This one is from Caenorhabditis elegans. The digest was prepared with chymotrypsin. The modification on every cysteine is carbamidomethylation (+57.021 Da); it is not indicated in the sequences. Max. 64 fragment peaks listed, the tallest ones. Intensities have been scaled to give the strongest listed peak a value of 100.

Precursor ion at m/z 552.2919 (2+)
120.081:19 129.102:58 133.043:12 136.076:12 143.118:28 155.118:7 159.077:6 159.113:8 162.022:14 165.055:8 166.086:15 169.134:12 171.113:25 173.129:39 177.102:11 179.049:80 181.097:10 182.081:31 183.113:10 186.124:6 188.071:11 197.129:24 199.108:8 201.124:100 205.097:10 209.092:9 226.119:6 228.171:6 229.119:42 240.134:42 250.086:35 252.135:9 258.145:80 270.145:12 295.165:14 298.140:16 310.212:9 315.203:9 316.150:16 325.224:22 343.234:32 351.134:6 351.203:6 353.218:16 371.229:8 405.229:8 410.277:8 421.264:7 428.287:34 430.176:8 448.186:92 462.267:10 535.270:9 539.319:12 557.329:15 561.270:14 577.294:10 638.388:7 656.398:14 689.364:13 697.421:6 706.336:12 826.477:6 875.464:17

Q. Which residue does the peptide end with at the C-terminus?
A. Residue: cysteine (C).

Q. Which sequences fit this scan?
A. VESVKIPTAC, 99%

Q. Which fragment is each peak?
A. 133.043 (immonium C(cam)); 179.049 (y1); 201.124 (a2); 229.119 (b2); 250.086 (y2); 252.135 (int PTA-H2O); 270.145 (int PTA); 298.140 (b3-H2O); 315.203 (int SVK); 316.150 (b3); 351.134 (y3); 428.287 (int SVKI); 430.176 (y4-H2O); 448.186 (y4); 561.270 (y5); 638.388 (b6-H2O); 656.398 (b6); 689.364 (y6); 875.464 (y8)